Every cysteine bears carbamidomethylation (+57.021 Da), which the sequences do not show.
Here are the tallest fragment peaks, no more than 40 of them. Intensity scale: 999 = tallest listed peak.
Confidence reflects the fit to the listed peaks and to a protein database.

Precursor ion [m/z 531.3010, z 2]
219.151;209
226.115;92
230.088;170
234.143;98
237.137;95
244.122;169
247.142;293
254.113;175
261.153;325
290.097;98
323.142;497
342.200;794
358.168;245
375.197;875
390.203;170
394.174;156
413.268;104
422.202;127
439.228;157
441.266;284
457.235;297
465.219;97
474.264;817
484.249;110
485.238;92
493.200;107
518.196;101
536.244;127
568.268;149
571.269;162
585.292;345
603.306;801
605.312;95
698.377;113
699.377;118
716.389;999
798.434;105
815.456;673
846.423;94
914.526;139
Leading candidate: FVVLEVNNK
Est. probability: 0.99
Mods: none
Molecular formula: C49H80N12O14
Calculated mass: 1060.5917 Da
Precursor error: -4.0 ppm
Backbone bonds with an ion: 7 of 8
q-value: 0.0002
Fragment annotation: y2 at 261.153; y3 at 375.197; y4 at 474.264; y5 at 603.306; y6 at 716.389; y7 at 815.456; y8 at 914.526; b2 at 247.142; y3-NH3 at 358.168; y4-NH3 at 457.235; y5-H2O at 585.292; y6-H2O at 698.377; y7-NH3 at 798.434; VLE internal at 342.200; VVLE internal at 441.266

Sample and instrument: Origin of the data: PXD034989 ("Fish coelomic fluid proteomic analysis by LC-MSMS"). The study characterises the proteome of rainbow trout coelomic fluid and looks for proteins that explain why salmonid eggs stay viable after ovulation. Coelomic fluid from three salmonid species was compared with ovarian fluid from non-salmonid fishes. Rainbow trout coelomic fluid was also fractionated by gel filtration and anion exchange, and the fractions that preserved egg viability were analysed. Proteins were cut into peptides with trypsin. The mass spectrometer was timsTOF Pro.